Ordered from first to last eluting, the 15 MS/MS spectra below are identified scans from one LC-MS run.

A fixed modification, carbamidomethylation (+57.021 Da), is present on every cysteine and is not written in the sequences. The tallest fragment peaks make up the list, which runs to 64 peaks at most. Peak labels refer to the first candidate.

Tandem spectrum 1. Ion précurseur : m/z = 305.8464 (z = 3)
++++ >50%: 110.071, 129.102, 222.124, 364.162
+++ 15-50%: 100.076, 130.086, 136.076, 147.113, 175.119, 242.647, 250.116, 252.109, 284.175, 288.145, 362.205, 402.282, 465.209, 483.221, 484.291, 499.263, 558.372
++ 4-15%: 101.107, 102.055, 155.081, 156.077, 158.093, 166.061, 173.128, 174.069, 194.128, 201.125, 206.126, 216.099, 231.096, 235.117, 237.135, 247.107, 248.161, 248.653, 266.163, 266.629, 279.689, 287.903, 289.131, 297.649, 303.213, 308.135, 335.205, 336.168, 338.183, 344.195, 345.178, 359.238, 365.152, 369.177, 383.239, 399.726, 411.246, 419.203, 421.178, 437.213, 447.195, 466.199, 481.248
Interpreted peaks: 175.119 is y1, 362.205 is b7-H2O²⁺, 402.282 is y3, 558.372 is y5, 399.726 is y7-H2O²⁺, 303.213 is y2, 102.055 is Imm-E, 201.125 is a2, 335.205 is y6-H2O²⁺, 158.093 is y1-NH3, 279.689 is y5²⁺, 101.107 is Imm-K
Sequences that fit: {"VEEGVVKR": "90%"}

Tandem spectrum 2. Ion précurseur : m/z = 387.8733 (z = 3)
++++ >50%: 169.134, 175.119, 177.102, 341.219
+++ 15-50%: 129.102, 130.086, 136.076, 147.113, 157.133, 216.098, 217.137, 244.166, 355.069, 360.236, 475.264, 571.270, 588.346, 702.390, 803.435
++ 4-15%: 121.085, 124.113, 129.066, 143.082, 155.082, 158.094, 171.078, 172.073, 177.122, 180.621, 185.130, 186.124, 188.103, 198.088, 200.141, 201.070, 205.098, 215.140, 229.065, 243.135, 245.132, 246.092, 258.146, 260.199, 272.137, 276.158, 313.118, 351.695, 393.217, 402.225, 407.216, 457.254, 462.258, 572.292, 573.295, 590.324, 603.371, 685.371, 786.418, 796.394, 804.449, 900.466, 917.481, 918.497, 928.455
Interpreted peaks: 175.119 is y1, 217.137 is a2, 360.236 is y3, 475.264 is y4, 702.390 is y6, 588.346 is y5, 803.435 is y7, 917.481 is y8, 351.695 is y6²⁺, 180.621 is y3²⁺, 245.132 is b2, 158.094 is y1-NH3, 457.254 is y4-H2O, 393.217 is y7-H2O²⁺, 786.418 is y7-NH3, 402.225 is y7²⁺
Sequences that fit: {"IMNTNIDGKR": "99%"}

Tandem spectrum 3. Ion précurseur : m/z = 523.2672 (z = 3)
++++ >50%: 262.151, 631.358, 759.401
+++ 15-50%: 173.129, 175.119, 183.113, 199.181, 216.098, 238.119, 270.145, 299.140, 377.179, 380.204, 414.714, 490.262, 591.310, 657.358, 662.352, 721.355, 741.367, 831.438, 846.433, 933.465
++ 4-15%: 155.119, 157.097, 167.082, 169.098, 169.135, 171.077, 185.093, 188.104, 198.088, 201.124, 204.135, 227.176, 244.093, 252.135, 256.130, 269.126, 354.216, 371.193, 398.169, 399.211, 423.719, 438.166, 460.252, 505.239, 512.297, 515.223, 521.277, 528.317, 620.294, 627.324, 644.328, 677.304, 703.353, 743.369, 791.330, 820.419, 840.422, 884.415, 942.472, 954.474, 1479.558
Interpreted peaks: 199.181 is a2, 741.367 is y6, 175.119 is y1, 399.211 is y3, 954.474 is y8, 512.297 is y4, 627.324 is y5, 227.176 is b2
Sequences that fit: {"IIGSGGENVNDISHR": "90%"}
Probable second peptide in the scan: RQDDFEVGCPTSR, charge 3, m/z 522.90; its peaks: 262.151 is y2, 460.252 is y4, 515.223 is b4, 677.304 is y6, 791.330 is b6

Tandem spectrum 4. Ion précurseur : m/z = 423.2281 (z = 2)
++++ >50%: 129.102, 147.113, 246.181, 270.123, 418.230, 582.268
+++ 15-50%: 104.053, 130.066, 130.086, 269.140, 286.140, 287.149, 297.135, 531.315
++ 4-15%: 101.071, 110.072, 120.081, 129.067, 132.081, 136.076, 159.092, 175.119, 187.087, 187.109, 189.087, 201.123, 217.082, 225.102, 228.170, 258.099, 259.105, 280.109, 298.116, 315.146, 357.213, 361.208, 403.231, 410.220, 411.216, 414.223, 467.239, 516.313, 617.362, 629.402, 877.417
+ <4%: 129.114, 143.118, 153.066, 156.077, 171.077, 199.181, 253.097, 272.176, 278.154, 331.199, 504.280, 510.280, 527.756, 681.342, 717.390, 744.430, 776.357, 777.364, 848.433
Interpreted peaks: 246.181 is y2, 147.113 is y1, 129.102 is y1-H2O, 582.268 is b5-H2O, 418.230 is y4, 130.086 is y1-NH3, 531.315 is y5, 297.135 is b2-H2O, 286.140 is LGD internal, 287.149 is a2, 101.071 is a1, 298.116 is b2-NH3, 410.220 is b3-H2O, 467.239 is b4-H2O, 414.223 is precursor-H2O²⁺, 228.170 is y2-H2O, 159.092 is Imm-W, 361.208 is y3, 315.146 is b2, 717.390 is y6, 681.342 is b6-H2O
Sequences that fit: {"QWLGDVK": "99%"}

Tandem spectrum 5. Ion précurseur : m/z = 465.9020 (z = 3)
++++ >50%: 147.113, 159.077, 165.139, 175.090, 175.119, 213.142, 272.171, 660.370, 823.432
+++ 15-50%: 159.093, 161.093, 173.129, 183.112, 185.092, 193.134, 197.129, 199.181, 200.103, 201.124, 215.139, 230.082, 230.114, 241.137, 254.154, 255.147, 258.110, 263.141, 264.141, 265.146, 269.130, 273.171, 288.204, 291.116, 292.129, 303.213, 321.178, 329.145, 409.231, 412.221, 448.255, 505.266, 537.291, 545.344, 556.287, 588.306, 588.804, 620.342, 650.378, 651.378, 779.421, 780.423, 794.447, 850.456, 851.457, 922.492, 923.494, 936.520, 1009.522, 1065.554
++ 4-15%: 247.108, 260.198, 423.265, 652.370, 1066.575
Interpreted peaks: 175.119 is y1, 823.432 is y6, 660.370 is y5, 175.090 is a2, 545.344 is y4, 936.520 is y7, 1065.554 is y8, 273.171 is y4²⁺, 588.804 is y9-NH3²⁺, 412.221 is y6²⁺, 329.145 is AQE internal, 303.213 is y2, 588.306 is y9-H2O²⁺
Sequences that fit: {"MAQEIYDEIKR": "99%"}
Probable second peptide in the scan: SAILSAAELQHPR, charge 3, m/z 464.92; its peaks: 159.077 is b2, 272.171 is y2, 409.231 is y3, 537.291 is y4, 650.378 is y5, 779.421 is y6, 850.456 is y7

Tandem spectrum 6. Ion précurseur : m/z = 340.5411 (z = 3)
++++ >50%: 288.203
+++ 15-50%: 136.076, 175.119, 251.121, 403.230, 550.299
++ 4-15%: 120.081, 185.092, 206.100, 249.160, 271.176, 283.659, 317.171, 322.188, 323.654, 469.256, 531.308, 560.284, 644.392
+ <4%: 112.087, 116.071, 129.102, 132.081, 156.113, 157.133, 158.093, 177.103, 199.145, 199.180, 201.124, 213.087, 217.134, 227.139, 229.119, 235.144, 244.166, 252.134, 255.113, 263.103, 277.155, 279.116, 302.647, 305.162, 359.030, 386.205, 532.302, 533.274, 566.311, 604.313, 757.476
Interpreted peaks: 136.076 is Imm-Y, 644.392 is y5, 531.308 is y4, 227.139 is y2-NH3, 757.476 is y6, 235.144 is a2, 129.102 is y1-H2O, 112.087 is Imm-R-NH3, 244.166 is y2
Sequences that fit: {"VYLLMRPK": "90%"}

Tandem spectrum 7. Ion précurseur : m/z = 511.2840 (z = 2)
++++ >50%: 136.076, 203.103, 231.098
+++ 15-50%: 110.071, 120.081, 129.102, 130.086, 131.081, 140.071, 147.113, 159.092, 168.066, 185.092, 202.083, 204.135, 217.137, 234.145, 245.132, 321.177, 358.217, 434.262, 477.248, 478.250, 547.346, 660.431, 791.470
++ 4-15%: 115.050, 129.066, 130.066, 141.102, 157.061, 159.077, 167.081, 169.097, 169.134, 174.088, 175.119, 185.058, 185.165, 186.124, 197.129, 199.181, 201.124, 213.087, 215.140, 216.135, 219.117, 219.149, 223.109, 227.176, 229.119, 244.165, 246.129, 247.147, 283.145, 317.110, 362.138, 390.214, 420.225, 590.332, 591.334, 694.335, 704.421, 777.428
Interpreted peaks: 203.103 is a2, 231.098 is b2, 321.177 is y3, 434.262 is y4, 791.470 is y7, 147.113 is y1, 129.102 is y1-H2O, 547.346 is y5, 660.431 is y6, 358.217 is MLI internal, 130.086 is y1-NH3, 234.145 is y2, 362.138 is b3, 213.087 is b2-H2O, 216.135 is y2-H2O
Sequences that fit: {"TEMLIISSK": "99%"}

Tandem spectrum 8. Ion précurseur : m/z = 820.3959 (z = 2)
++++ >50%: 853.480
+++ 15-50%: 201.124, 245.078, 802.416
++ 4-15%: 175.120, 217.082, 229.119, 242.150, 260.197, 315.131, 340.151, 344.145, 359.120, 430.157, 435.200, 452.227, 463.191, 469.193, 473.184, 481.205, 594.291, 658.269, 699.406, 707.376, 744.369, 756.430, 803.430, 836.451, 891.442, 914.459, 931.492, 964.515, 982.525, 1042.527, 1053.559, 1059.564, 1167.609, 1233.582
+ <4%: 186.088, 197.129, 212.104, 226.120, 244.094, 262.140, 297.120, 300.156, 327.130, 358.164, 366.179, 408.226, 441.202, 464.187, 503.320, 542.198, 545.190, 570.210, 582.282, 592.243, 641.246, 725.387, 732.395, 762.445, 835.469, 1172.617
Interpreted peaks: 853.480 is y8, 201.124 is a2, 245.078 is DE internal, 229.119 is b2, 481.205 is PGPND internal, 359.120 is DEN internal, 658.269 is b6, 344.145 is b3, 756.430 is y7, 982.525 is y9, 430.157 is DENA internal, 964.515 is y9-H2O, 1053.559 is y10, 699.406 is y6, 594.291 is PGPNDI internal, 1167.609 is y11, 340.151 is IDE-H2O internal, 473.184 is b4, 836.451 is y8-NH3, 217.082 is DE-CO internal, 260.197 is y2, 315.131 is ENA internal, 212.104 is PN internal, 186.088 is NA internal, 641.246 is b6-NH3, 366.179 is PGPN internal, 244.094 is EN internal, 835.469 is y8-H2O, 358.164 is IDE internal, 297.120 is ENA-H2O internal, 570.210 is b5-NH3, 327.130 is PND internal
Sequences that fit: {"DIDENAEPGPNDIIK": "99%"}

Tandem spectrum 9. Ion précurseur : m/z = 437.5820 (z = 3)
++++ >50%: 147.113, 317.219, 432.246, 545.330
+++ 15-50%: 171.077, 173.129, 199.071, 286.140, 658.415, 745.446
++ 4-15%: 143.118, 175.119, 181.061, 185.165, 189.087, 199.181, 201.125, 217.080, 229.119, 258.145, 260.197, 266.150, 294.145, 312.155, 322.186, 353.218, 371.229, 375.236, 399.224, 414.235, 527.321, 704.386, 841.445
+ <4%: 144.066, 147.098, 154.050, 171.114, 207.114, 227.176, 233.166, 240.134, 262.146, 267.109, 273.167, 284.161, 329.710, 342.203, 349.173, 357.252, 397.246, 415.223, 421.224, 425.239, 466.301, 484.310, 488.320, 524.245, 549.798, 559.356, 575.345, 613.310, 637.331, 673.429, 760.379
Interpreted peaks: 147.113 is y1, 185.165 is a2, 841.445 is y7, 704.386 is y6, 349.173 is y3, 421.224 is y7²⁺, 425.239 is b8²⁺, 575.345 is y5, 549.798 is y10²⁺
Sequences that fit: {"VLGSIHEILSDK": "90%"}

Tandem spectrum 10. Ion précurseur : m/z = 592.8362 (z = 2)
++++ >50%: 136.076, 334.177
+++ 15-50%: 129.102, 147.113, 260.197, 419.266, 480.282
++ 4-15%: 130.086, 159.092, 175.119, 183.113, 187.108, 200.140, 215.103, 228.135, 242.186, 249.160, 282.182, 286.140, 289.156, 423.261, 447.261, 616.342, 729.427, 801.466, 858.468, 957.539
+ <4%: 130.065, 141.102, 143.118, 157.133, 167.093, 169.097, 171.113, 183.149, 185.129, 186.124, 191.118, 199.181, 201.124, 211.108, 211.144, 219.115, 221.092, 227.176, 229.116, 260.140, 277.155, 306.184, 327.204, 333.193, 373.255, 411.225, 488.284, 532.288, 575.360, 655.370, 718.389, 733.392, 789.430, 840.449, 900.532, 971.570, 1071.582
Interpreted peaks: 228.135 is b2, 858.468 is y7, 957.539 is y8, 729.427 is y6, 616.342 is y5, 175.119 is y1, 200.140 is a2, 1071.582 is y9, 211.108 is b2-NH3, 373.255 is y3, 488.284 is y4, 327.204 is b3
Sequences that fit: {"LNVEIQDVVR": "90%"}
Probable second peptide in the scan: DVAVSLHFAVK, charge 2, m/z 593.33; its peaks: 147.113 is y1, 215.103 is b2, 286.140 is b3, 801.466 is y7, 900.532 is y8, 971.570 is y9

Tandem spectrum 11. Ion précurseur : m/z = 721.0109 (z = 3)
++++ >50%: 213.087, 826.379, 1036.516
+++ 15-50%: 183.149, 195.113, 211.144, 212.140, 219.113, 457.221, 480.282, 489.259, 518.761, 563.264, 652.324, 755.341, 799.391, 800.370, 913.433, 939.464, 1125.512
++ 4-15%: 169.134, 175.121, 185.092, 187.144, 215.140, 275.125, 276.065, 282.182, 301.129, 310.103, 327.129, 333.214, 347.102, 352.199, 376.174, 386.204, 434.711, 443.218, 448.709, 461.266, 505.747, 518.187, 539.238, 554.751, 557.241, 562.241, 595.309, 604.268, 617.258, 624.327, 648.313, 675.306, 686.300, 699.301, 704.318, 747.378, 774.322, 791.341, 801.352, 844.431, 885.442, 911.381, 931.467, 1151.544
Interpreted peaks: 1036.516 is y9, 213.087 is PD internal, 826.379 is y7, 913.433 is b7, 183.149 is PL-CO internal, 457.221 is b7²⁺, 755.341 is y6, 518.761 is y9²⁺, 939.464 is y8, 489.259 is b4, 1125.512 is b9, 652.324 is b5, 480.282 is y4, 211.144 is PL internal, 563.264 is b9²⁺, 799.391 is b6, 461.266 is a4, 557.241 is PLACD internal, 187.144 is a2, 352.199 is b3, 562.241 is HYFN internal, 275.125 is HH internal, 185.092 is PD-CO internal, 595.309 is y5, 333.214 is y3, 624.327 is a5, 301.129 is HY internal, 347.102 is ACD internal, 282.182 is PLA internal, 215.140 is b2, 885.442 is a7, 505.747 is b8²⁺, 448.709 is b7-NH3²⁺, 327.129 is NPD internal, 554.751 is b9-NH3²⁺, 376.174 is THH internal, 1151.544 is y10, 276.065 is CD internal, 539.238 is THHY internal
Sequences that fit: {"ITHHYFNPDPLACDFSVK": "99%"}

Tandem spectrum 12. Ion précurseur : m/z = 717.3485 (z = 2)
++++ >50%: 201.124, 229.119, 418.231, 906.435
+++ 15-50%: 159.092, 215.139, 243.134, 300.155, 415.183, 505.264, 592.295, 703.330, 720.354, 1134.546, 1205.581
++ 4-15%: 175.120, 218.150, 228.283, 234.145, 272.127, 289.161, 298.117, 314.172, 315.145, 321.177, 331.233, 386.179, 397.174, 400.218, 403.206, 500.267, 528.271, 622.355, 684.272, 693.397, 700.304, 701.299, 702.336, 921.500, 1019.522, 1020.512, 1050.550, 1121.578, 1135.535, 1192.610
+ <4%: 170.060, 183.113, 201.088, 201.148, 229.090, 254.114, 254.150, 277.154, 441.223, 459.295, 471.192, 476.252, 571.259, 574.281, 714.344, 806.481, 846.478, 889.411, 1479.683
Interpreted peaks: 201.124 is a2, 229.119 is b2, 906.435 is y8, 418.231 is y4, 415.183 is b4, 592.295 is y6, 300.155 is b3, 720.354 is y7, 1134.546 is y10, 505.264 is y5, 159.092 is Imm-W, 703.330 is y7-NH3, 1205.581 is y11, 1019.522 is y9, 315.145 is WQ internal, 528.271 is b5, 234.145 is y2, 321.177 is y3, 272.127 is SSP internal, 397.174 is b4-H2O, 400.218 is y4-H2O, 889.411 is y8-NH3, 574.281 is y6-H2O, 714.344 is b6, 254.114 is SSP-H2O internal
Sequences that fit: {"DLADIWQSSPSSK": "99%"}
Probable second peptide in the scan: IEAAEDIAYQLAK, charge 2, m/z 717.88; its peaks: 218.150 is y2, 243.134 is b2, 314.172 is b3, 331.233 is y3, 459.295 is y4, 622.355 is y5, 693.397 is y6, 806.481 is y7, 921.500 is y8, 1050.550 is y9, 1121.578 is y10

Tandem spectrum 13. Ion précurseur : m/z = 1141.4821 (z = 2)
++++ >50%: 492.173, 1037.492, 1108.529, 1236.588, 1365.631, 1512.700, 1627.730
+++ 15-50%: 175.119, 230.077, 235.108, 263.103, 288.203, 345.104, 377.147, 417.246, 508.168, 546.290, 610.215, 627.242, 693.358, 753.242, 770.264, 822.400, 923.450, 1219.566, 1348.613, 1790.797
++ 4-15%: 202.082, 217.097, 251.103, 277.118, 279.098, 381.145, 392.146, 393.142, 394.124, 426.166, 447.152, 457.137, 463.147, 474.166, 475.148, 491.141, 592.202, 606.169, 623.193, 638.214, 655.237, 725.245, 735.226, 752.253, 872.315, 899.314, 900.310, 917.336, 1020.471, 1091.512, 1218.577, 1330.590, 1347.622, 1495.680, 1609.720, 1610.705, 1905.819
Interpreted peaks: 1108.529 is y9, 1236.588 is y10, 1365.631 is y11, 1627.730 is y13, 1037.492 is y8, 1512.700 is y12, 492.173 is b4, 693.358 is y5, 263.103 is b2, 288.203 is y2, 175.119 is y1, 923.450 is y7, 1219.566 is y10-NH3, 230.077 is DN internal, 417.246 is y3, 822.400 is y6, 235.108 is a2, 345.104 is DND internal, 1790.797 is y14, 546.290 is y4, 770.264 is b6, 508.168 is DNDY internal, 377.147 is b3, 627.242 is a5, 1348.613 is y11-NH3, 753.242 is b6-NH3, 1610.705 is y13-NH3, 1347.622 is y11-H2O, 655.237 is b5, 393.142 is NDY internal, 1020.471 is y8-NH3, 1218.577 is y10-H2O, 279.098 is DY internal, 394.124 is DYD internal, 475.148 is b4-NH3, 1091.512 is y9-NH3, 752.253 is b6-H2O, 1495.680 is y12-NH3, 277.118 is FE internal, 474.166 is b4-H2O, 638.214 is b5-NH3, 1905.819 is y15, 251.103 is DY-CO internal, 917.336 is b7, 426.166 is YDF internal, 900.310 is b7-NH3, 392.146 is DFE internal, 202.082 is DN-CO internal, 1609.720 is y13-H2O, 899.314 is b7-H2O
Sequences that fit: {"FDNDYDFEQANTEFEELR": "99%"}

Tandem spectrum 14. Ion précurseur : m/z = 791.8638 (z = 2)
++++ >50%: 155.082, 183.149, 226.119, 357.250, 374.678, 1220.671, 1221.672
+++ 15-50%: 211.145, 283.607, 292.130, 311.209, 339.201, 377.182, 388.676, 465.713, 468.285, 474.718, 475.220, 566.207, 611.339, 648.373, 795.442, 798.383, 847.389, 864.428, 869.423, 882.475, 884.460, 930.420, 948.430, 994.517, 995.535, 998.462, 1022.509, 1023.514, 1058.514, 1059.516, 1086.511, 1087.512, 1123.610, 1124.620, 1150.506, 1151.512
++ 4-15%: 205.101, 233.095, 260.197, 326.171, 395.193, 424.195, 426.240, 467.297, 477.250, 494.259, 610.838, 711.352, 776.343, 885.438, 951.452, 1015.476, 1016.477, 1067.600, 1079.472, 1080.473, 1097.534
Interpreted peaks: 998.462 is y9, 869.423 is y8, 798.383 is y7, 260.197 is y2, 326.171 is b3, 477.250 is y4, 711.352 is y6, 1097.534 is y10
Sequences that fit: {"(-17.03)-QLTCVEASSFCGLK": "90%"}
Probable second peptide in the scan: M(+15.99)RDM(+15.99)PIATMAPGALSFYQPLK, charge 3, m/z 790.73; its peaks: 357.250 is y3, 566.207 is b4, 648.373 is y5, 776.343 is b6, 795.442 is y6, 882.475 is y7, 948.430 is b8, 1079.472 is b9, 1123.610 is y10, 1150.506 is b10, 1220.671 is y11

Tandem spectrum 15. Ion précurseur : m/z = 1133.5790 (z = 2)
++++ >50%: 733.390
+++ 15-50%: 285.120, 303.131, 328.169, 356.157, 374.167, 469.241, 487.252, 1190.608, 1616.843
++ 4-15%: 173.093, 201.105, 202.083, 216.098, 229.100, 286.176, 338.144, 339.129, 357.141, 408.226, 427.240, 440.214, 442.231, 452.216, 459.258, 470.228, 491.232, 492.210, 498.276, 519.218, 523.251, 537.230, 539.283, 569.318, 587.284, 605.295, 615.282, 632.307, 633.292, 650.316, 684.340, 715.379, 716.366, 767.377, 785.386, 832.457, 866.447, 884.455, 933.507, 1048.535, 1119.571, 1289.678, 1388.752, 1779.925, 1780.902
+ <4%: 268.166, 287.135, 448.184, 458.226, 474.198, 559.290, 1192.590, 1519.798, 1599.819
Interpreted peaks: 733.390 is y6, 1616.843 is y15, 356.157 is b4-H2O, 374.167 is b4, 469.241 is b5-H2O, 487.252 is b5, 285.120 is b3-H2O, 328.169 is PMV internal, 1190.608 is y11, 303.131 is b3, 1289.678 is y12, 933.507 is y8, 1119.571 is y10, 1048.535 is y9, 716.366 is y6-NH3, 427.240 is PMVV internal, 470.228 is b5-NH3, 633.292 is b6-NH3, 632.307 is b6-H2O, 587.284 is PLDNF internal, 229.100 is PM internal, 440.214 is PLDN internal, 202.083 is b2, 408.226 is y3, 832.457 is y7, 286.176 is TAL internal, 357.141 is b4-NH3, 459.258 is a5, 498.276 is PMVVA internal, 650.316 is b6, 523.251 is y4, 216.098 is NT internal, 1388.752 is y13, 715.379 is y6-H2O, 491.232 is YPMV internal, 173.093 is TA internal, 201.105 is PM-CO internal, 287.135 is NTA internal, 1599.819 is y15-NH3, 268.166 is TAL-H2O internal, 1519.798 is y14
Sequences that fit: {"SNTALYPMVVAADTVPLDNFK": "99%"}

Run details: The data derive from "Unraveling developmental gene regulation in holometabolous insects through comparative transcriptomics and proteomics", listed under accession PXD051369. The sample is from Bombyx mori. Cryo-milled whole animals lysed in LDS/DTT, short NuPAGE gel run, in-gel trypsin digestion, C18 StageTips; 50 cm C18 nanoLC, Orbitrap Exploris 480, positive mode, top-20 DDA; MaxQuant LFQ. Sample details: material: whole animal; time: egg, freshly laid (white); stage: egg. Protein cleavage by trypsin. Acquisition details: instrument Orbitrap Exploris 480, fragmentation HCD.